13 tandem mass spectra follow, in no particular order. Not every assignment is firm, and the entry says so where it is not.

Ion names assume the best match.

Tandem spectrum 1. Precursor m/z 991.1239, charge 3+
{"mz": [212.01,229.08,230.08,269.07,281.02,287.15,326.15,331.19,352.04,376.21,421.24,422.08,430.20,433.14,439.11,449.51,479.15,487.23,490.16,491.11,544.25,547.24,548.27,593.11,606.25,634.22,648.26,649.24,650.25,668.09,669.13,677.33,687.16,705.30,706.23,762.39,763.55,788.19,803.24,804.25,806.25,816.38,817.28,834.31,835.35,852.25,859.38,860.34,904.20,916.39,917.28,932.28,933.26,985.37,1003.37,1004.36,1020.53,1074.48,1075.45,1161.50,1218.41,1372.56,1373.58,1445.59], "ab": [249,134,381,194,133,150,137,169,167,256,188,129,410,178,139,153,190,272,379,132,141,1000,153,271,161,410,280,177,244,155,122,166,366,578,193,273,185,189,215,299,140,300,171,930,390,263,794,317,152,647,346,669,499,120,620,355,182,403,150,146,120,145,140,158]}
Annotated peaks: none made
Top candidate: unidentified

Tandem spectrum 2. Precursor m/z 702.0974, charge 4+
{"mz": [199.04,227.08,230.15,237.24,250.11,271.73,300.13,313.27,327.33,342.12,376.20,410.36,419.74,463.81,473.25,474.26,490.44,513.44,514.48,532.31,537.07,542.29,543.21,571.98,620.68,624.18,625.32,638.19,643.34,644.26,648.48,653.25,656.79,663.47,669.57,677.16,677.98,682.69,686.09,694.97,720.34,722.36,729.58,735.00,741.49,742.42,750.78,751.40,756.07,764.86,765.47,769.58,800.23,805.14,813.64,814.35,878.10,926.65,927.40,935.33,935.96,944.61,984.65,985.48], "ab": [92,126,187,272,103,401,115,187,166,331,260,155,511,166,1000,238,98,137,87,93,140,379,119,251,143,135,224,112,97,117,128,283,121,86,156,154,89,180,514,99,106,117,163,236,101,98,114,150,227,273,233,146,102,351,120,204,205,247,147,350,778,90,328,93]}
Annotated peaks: 271.73 (y3-H3PO4^2), 376.20 (y1), 419.74 (y5^2), 463.81 (b4-H3PO4^2), 473.25 (y2), 474.26 (y2 iso1), 571.98 (b6-H3PO4^2), 643.34 (y4-H3PO4), 669.57 (y10^2), 686.09 (b8-H3PO4^2), 729.58 (b9-H3PO4^2), 741.49 (y4), 878.10 (b12-H3PO4^2), 935.96 (b13-H3PO4^2), 984.65 (b13^2)
Top candidate: [TMT6plex]-RK[TMT6plex]NS[Phospho]TDLDSAPEDPTS[Phospho]PK[TMT6plex]
Certainty: likely, 80%
Other possibilities: [TMT6plex]-RK[TMT6plex]NST[Phospho]DLDSAPEDPTS[Phospho]PK[TMT6plex] (unlikely, 10%)
The site of the modification is ambiguous.

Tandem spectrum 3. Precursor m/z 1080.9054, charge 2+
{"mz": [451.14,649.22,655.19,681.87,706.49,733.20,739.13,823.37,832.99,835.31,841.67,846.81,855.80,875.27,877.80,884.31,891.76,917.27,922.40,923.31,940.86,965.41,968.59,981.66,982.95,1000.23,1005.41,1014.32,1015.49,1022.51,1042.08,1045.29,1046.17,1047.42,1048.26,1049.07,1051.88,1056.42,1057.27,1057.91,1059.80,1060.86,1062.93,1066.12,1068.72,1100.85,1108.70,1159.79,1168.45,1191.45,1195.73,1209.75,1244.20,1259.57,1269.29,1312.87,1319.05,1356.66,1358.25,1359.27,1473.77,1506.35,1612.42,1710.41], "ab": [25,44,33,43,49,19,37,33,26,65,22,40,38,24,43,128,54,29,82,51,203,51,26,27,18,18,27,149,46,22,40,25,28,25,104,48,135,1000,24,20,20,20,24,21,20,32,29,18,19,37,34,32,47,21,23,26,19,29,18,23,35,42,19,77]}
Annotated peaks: none made
Top candidate: not identified

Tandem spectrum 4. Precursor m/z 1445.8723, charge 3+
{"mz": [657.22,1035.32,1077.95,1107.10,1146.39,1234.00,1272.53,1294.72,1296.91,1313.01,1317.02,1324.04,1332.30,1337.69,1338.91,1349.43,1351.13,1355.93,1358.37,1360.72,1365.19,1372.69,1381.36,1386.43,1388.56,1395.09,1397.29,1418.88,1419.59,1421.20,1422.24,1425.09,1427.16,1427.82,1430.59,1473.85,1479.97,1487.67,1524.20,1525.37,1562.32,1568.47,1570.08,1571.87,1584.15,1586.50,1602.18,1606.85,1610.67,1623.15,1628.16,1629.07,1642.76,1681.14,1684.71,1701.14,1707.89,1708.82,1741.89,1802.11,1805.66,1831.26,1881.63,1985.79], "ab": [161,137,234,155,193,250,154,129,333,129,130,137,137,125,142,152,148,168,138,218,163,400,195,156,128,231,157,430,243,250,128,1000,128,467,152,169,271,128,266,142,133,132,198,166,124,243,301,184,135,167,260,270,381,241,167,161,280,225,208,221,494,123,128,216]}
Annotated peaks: none made
Top candidate: not identified

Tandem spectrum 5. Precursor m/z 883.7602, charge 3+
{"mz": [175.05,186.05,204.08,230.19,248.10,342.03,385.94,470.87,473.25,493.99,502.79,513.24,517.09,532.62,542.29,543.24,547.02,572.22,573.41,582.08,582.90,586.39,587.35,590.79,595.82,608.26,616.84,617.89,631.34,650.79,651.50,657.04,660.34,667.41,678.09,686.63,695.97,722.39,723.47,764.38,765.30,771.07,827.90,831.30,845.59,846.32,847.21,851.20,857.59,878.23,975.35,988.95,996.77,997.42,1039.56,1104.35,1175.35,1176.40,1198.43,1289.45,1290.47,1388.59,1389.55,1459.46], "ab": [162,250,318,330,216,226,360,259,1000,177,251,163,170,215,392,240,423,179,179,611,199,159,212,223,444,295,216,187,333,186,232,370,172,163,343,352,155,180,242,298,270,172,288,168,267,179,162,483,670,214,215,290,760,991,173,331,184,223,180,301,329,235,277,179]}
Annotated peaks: 385.94 (b3-H3PO4^2), 473.25 (y2), 493.99 (b5-H3PO4^2), 587.35 (b1), 616.84 (y9-H2O^2), 651.50 (b8-H3PO4^2), 657.04 (b7^2), 660.34 (y10-H2O^2), 678.09 (y11-H3PO4^2), 851.20 (precursor-H3PO4^3), 857.59 (b12-H3PO4^2), 975.35 (y15^2)
Top candidate: [TMT6plex]-K[TMT6plex]NS[Phospho]TDLDSAPEDPTS[Phospho]PK[TMT6plex]
Certainty: possible, 55%
Other possibilities: [TMT6plex]-K[TMT6plex]NSTDLDS[Phospho]APEDPTS[Phospho]PK[TMT6plex] (unlikely, 20%); [TMT6plex]-K[TMT6plex]NSTDLDSAPEDPT[Phospho]S[Phospho]PK[TMT6plex] (unlikely, 15%); [TMT6plex]-K[TMT6plex]NST[Phospho]DLDSAPEDPTS[Phospho]PK[TMT6plex] (unlikely, 5%)
The site of the modification is ambiguous.

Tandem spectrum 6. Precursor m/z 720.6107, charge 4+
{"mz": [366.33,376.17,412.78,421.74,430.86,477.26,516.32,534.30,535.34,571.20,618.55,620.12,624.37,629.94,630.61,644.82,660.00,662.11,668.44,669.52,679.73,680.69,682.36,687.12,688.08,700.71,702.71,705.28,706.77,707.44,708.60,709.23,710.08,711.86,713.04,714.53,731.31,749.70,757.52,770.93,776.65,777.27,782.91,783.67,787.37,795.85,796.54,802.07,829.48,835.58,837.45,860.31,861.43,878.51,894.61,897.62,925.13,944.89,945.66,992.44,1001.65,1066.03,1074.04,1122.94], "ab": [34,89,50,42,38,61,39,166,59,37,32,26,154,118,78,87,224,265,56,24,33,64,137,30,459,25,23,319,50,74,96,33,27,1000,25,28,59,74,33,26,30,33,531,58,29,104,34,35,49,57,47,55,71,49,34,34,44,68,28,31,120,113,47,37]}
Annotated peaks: 376.17 (y1), 477.26 (y2), 516.32 (y3-H2O), 534.30 (y3), 535.34 (y3 iso1), 644.82 (b7^2 or b8-H3PO4^2), 708.60 (b9-H3PO4^2), 796.54 (y12^2), 837.45 (b10^2), 878.51 (y6), 944.89 (b12^2), 1001.65 (b13^2), 1066.03 (b14^2 or y16-H2O^2), 1074.04 (b15-H3PO4^2), 1122.94 (b15^2)
Top candidate: [TMT6plex]-K[TMT6plex]SGS[Phospho]QDFPQC[Carbamidomethyl]NTIENTGTK[TMT6plex]
Certainty: likely, 75%
Other possibilities: [TMT6plex]-K[TMT6plex]S[Phospho]GSQDFPQC[Carbamidomethyl]NTIENTGTK[TMT6plex] (unlikely, 20%)
The site of the modification is ambiguous.

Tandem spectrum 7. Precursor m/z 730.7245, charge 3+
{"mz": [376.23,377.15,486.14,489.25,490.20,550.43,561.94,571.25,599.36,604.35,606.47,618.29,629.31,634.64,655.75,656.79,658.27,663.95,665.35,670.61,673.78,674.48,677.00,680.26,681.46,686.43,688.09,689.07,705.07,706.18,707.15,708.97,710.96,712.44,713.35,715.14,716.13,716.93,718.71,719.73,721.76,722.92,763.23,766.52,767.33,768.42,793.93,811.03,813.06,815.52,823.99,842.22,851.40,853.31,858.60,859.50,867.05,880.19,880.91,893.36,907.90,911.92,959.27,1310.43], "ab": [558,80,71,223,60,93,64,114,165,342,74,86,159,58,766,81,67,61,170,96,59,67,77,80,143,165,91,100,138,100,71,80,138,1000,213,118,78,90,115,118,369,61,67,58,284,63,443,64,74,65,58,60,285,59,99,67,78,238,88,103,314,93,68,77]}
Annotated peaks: 376.23 (y1), 377.15 (y1 iso1), 486.14 (b8-H3PO4^2), 489.25 (y2), 490.20 (y2 iso1), 550.43 (b9-H3PO4^2), 571.25 (b4), 599.36 (b9^2), 604.35 (y3), 655.75 (b10^2), 712.44 (b11^2), 718.71 (y9^2), 767.33 (y4), 768.42 (y4 iso1), 793.93 (b12^2), 851.40 (b13^2), 907.90 (b14^2), 1310.43 (b10)
Top candidate: [TMT6plex]-AAQAPSS[Phospho]FQLLYDLK[TMT6plex]
Certainty: possible, 50%
Other possibilities: [TMT6plex]-AAQAPS[Phospho]SFQLLYDLK[TMT6plex] (possible, 50%)
The site of the modification is ambiguous.

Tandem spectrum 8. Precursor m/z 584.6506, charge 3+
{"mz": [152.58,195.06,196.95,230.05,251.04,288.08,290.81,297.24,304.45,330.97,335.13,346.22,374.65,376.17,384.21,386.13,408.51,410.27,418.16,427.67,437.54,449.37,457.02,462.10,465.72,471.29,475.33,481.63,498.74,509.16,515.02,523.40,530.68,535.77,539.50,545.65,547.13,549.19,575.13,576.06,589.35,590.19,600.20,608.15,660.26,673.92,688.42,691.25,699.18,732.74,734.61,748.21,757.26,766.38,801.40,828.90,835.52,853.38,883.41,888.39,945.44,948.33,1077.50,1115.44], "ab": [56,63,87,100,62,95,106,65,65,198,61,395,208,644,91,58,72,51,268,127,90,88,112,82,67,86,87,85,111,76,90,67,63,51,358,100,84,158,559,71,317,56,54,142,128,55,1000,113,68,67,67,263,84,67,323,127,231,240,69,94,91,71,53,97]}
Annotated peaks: 330.97 (b1), 376.17 (y1), 410.27 (b2-H2O), 539.50 (y2), 547.13 (a3), 575.13 (b3), 576.06 (b3 iso1), 589.35 (y8^2), 608.15 (y3-H3PO4), 660.26 (a4), 688.42 (b4), 766.38 (y5-H3PO4), 801.40 (b5), 853.38 (y6-H3PO4), 888.39 (b6), 945.44 (b7), 1115.44 (b9-H3PO4)
Top candidate: [TMT6plex]-TPFLLSGTS[Phospho]YK[TMT6plex]
Certainty: probable, 90%
Other possibilities: [TMT6plex]-TPFLLSGT[Phospho]SYK[TMT6plex] (unlikely, 5%)
The site of the modification is ambiguous.
Residues the ladder does not order: P2-F3, T8-S9

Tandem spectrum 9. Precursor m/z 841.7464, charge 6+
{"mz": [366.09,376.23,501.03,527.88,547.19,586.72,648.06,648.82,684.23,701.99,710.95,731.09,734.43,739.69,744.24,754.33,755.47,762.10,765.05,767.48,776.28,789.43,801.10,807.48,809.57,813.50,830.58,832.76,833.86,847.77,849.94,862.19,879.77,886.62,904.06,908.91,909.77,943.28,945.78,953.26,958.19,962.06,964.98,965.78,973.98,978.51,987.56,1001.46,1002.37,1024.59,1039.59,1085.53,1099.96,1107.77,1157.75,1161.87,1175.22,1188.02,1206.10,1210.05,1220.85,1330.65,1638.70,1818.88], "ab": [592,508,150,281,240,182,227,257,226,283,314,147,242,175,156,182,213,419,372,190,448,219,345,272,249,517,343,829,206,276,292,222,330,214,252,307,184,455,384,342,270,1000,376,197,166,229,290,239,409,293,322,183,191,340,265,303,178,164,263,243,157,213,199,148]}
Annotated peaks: none made
Top candidate: unassigned

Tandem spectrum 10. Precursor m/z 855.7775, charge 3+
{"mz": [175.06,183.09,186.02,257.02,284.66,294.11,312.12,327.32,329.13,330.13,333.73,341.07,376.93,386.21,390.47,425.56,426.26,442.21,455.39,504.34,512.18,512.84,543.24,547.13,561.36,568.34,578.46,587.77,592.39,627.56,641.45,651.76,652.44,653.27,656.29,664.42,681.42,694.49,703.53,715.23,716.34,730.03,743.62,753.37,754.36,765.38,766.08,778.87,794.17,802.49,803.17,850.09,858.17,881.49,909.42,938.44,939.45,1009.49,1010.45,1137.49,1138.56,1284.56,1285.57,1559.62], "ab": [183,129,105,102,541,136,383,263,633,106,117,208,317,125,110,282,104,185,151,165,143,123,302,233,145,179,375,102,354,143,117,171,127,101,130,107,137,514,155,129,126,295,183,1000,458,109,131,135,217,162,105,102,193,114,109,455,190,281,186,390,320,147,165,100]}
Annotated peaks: 175.06 (y1), 284.66 (b3-H3PO4^2), 312.12 (y3-NH3), 329.13 (y3), 333.73 (b3^2), 341.07 (b4-H3PO4^2), 386.21 (b1), 442.21 (y4), 455.39 (b6-H3PO4^2), 504.34 (b6^2), 512.18 (b7-H3PO4^2), 543.24 (y5), 561.36 (b7^2), 568.34 (b3-H3PO4), 592.39 (b8-H3PO4^2), 641.45 (b8^2), 656.29 (y6), 681.42 (b4-H3PO4), 694.49 (b10-H3PO4^2), 715.23 (b9^2), 730.03 (b11-H3PO4^2), 743.62 (b10^2), 753.37 (y7), 754.36 (y7 iso1), 765.38 (b12-H3PO4^2), 778.87 (b11^2), 794.17 (b13-H3PO4^2), 850.09 (precursor-H2O^3), 858.17 (b14-H3PO4^2), 881.49 (y8), 909.42 (b6-H3PO4), 938.44 (y9), 939.45 (y9 iso1), 1009.49 (y10), 1010.45 (y10 iso1), 1137.49 (y12), 1138.56 (y12 iso1), 1284.56 (y13)
Top candidate: [TMT6plex]-RIS[Phospho]IVENC[Carbamidomethyl]FGAAGQPLTIPGR
Certainty: confident, 99%
Residues the ladder does not order: I2-S3, I4-E6, P19-G20

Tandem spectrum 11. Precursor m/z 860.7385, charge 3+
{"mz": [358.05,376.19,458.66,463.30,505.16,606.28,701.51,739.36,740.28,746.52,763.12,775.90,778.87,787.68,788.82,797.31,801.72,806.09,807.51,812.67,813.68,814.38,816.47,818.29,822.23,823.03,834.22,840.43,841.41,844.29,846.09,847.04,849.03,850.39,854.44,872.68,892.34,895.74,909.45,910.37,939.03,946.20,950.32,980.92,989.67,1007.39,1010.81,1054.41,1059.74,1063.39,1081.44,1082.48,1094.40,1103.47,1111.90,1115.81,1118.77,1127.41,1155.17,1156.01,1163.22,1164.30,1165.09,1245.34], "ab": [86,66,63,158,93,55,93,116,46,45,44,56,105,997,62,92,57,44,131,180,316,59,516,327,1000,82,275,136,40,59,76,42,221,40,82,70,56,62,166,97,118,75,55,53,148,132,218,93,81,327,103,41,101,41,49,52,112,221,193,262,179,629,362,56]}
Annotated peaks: 358.05 (b1), 376.19 (y1), 463.30 (y2), 505.16 (b2), 606.28 (b3), 701.51 (b10^2), 739.36 (y4), 740.28 (y4 iso1), 787.68 (b12^2), 822.23 (b13-H3PO4^2), 840.43 (y5), 841.41 (y5 iso1), 850.39 (y12^2), 872.68 (b14-H3PO4^2), 895.74 (y14-H3PO4^2), 909.45 (y6-H3PO4), 910.37 (y6-H3PO4 iso1), 939.03 (y15-H3PO4^2), 946.20 (b15-H3PO4^2), 989.67 (y16-H3PO4^2), 1007.39 (y6), 1010.81 (b16-H3PO4^2), 1054.41 (b17-H3PO4^2), 1059.74 (b16^2), 1063.39 (y17-H3PO4^2), 1081.44 (y8-H3PO4), 1082.48 (y8-H3PO4 iso1), 1111.90 (y17^2)
Top candidate: [TMT6plex]-QFTSSTSYNRGDS[Phospho]TFESK[TMT6plex]
Certainty: probable, 85%
Other possibilities: [TMT6plex]-QFTSSTSYNRGDST[Phospho]FESK[TMT6plex] (unlikely, 10%)
The site of the modification is ambiguous.
Residues the ladder does not order: S4-T6, S7-R10, G11-D12, F15-E16

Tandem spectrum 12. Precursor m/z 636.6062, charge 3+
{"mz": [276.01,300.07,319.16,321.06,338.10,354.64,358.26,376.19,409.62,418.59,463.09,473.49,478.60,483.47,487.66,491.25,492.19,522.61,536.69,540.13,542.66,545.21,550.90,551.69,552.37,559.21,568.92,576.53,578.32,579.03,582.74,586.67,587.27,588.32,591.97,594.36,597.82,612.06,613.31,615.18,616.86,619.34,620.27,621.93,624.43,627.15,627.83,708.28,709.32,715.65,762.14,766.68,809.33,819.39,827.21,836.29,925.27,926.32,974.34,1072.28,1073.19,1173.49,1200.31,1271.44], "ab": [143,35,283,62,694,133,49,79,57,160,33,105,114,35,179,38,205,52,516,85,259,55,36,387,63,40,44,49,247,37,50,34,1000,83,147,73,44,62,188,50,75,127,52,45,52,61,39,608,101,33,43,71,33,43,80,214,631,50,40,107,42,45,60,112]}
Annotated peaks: 319.16 (y5^2), 321.06 (y2-NH3), 338.10 (y2), 354.64 (y6^2), 409.62 (y7-H2O^2), 418.59 (y7^2), 487.66 (b6-H3PO4^2), 492.19 (y8^2), 536.69 (b6^2), 540.13 (y4), 551.69 (b7-H3PO4^2), 587.27 (b8-H3PO4^2), 627.15 (b8-H2O^2), 708.28 (y6), 709.32 (y6 iso1), 762.14 (b4), 827.21 (b5-H3PO4), 836.29 (y7), 925.27 (b5), 926.32 (b5 iso1), 974.34 (b6-H3PO4), 1072.28 (b6), 1073.19 (b6 iso1), 1173.49 (b8-H3PO4), 1200.31 (b7), 1271.44 (b8)
Top candidate: [TMT6plex]-YSS[Phospho]DYFQAPSDYR
Certainty: possible, 55%
Other possibilities: [TMT6plex]-YS[Phospho]SDYFQAPSDYR (possible, 40%)
The site of the modification is ambiguous.

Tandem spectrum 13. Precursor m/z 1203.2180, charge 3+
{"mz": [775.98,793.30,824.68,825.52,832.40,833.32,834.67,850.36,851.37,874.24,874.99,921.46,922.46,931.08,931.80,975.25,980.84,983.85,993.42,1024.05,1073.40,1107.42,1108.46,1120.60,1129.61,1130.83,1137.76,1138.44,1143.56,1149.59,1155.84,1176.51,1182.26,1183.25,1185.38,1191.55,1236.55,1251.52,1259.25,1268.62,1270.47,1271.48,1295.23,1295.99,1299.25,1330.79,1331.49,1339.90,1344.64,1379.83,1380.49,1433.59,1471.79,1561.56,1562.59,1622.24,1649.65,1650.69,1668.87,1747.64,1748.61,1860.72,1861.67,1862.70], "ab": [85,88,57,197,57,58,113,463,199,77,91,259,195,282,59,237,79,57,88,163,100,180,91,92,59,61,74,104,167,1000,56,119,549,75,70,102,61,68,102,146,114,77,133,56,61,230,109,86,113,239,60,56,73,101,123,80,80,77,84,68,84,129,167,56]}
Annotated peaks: none made
Top candidate: unassigned

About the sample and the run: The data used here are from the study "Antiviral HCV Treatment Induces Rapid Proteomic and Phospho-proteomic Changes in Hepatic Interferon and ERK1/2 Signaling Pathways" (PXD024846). Sample: Homo sapiens. The study asks how the liver proteome and phosphoproteome change when chronic hepatitis C is treated with direct-acting antivirals. Paired liver biopsies from 8 patients, taken before and immediately after treatment, were TMT-labelled and analysed for global proteins and phosphopeptides. MS instrument: Orbitrap Fusion. MS2 resolution: low (0.5 m/z tolerance).